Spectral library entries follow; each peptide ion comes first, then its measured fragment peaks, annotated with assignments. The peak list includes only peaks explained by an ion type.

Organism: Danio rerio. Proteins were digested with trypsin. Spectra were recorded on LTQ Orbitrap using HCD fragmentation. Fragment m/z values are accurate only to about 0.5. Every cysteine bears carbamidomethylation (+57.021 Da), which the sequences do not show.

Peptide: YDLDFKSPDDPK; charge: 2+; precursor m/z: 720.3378
	m/z 129.15 intensidad 38.1 y1-H2O
	m/z 147.22 intensidad 14.3 y1
	m/z 226.13 intensidad 13.8 y2-H2O
	m/z 244.16 intensidad 100.0 y2
	m/z 251.17 intensidad 10.5 a2
	m/z 279.16 intensidad 11.5 b2
	m/z 374.20 intensidad 9.9 b3-H2O
	m/z 392.14 intensidad 9.0 b3
	m/z 507.14 intensidad 9.8 b4
	m/z 571.25 intensidad 15.1 y5
	m/z 581.41 intensidad 13.2 y10^2
	m/z 658.28 intensidad 14.2 y6
	m/z 711.41 intensidad 19.9 parent-H2O^2
	m/z 869.37 intensidad 16.0 b7
	m/z 933.48 intensidad 14.7 y8
	m/z 1048.41 intensidad 10.2 y9
	m/z 1161.50 intensidad 7.1 y10
	m/z 1178.58 intensidad 9.9 b10-H2O
	m/z 1196.56 intensidad 40.0 b10
	m/z 1197.49 intensidad 20.5 b10 13C
Probability: 99%

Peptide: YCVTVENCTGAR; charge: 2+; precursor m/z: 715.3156
	m/z 175.16 intensidad 12.0 y1
	m/z 296.12 intensidad 13.8 a2
	m/z 324.10 intensidad 55.0 b2
	m/z 423.06 intensidad 18.1 b3
	m/z 506.23 intensidad 12.6 b4-H2O
	m/z 553.88 intensidad 8.1 y10^2
	m/z 678.29 intensidad 23.9 y6
	m/z 706.11 intensidad 21.5 parent-H2O^2
	m/z 807.38 intensidad 70.4 y7
	m/z 808.44 intensidad 15.7 y7 13C
	m/z 906.38 intensidad 35.8 y8
	m/z 907.52 intensidad 4.8 y8 13C
	m/z 990.32 intensidad 12.7 y9-NH3
	m/z 1007.45 intensidad 100.0 y9
	m/z 1008.51 intensidad 34.9 y9 13C
	m/z 1088.44 intensidad 3.2 y10-H2O
	m/z 1106.46 intensidad 79.2 y10
	m/z 1107.49 intensidad 25.8 y10 13C
	m/z 1266.51 intensidad 7.0 y11
Probability: 99%